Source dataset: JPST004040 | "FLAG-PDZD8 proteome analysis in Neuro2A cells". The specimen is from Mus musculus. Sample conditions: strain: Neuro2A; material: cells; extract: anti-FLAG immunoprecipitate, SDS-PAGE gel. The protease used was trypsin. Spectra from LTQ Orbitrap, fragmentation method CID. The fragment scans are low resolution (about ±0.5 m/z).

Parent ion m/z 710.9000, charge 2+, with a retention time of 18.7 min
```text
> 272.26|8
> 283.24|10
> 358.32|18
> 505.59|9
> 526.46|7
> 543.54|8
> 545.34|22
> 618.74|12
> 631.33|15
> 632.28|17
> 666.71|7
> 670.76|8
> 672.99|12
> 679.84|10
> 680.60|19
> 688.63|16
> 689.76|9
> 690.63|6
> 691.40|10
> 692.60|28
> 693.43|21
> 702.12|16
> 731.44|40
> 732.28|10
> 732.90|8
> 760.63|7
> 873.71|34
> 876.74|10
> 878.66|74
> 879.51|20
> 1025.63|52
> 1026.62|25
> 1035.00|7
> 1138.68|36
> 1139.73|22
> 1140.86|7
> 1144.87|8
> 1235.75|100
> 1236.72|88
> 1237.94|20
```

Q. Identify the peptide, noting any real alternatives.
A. (+57.02)-KPLFFGEGTVLR
Est. probability: 0.90

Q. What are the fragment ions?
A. 1235.75 is y11 | 1236.72 is y11 isotope | 878.66 is y8 | 1025.63 is y9 | 731.44 is y7 | 1138.68 is y10 | 1026.62 is y9 isotope | 1139.73 is y10 isotope | 545.34 is y5 | 879.51 is y8 isotope | 702.12 is precursor-H2O++ | 618.74 is y11++ | 283.24 is b2 | 732.28 is y7 isotope | 543.54 is b4 | 526.46 is b4-NH3

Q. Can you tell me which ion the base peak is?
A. The ion y11 accounts for m/z 1235.75: the last 11 residues (PLFFGEGTVLR), charge 1+.

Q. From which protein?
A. Cytosolic purine 5'-nucleotidase (Nt5c2, Q3V1L4), residues 292 to 303.

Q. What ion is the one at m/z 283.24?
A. You are looking at b2 at m/z 283.24, which corresponds to the first 2 residues (KP), charge 1+.